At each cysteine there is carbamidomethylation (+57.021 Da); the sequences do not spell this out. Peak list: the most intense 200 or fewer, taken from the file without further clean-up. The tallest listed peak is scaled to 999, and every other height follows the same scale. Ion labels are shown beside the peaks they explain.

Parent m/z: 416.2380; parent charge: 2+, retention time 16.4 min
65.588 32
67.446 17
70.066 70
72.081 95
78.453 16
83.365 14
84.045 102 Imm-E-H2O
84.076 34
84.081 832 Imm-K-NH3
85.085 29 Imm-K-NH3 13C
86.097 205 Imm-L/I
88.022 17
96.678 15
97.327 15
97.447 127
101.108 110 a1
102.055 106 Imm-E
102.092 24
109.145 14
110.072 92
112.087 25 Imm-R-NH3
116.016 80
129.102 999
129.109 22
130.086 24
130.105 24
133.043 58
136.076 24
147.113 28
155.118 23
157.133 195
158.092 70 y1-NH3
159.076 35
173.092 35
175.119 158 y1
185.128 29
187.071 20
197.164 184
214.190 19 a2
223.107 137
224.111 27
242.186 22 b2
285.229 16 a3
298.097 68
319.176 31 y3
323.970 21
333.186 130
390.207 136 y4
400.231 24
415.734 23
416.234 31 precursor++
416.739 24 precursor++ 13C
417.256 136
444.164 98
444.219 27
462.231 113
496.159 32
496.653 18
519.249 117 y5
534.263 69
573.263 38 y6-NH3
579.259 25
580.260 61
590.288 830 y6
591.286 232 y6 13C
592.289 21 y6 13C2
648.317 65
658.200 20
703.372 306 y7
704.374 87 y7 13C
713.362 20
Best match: KIAEAGSR
Estimated confidence: firm, 99%
Other possibilities: none found
Theoretical neutral mass: 830.4610 Da
Mass error: +0.5 ppm
Backbone bonds with an ion: 6 of 7

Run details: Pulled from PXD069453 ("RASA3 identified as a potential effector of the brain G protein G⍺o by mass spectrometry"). The specimen is from Mus musculus. Conditions of this sample: material: whole brain lysate immunoprecipitate; treatment: control IgG IP; extract: gel plug in-gel tryptic digest. Enzymatic digestion was performed using trypsin. Instrument: Q Exactive Plus (fragmentation by HCD).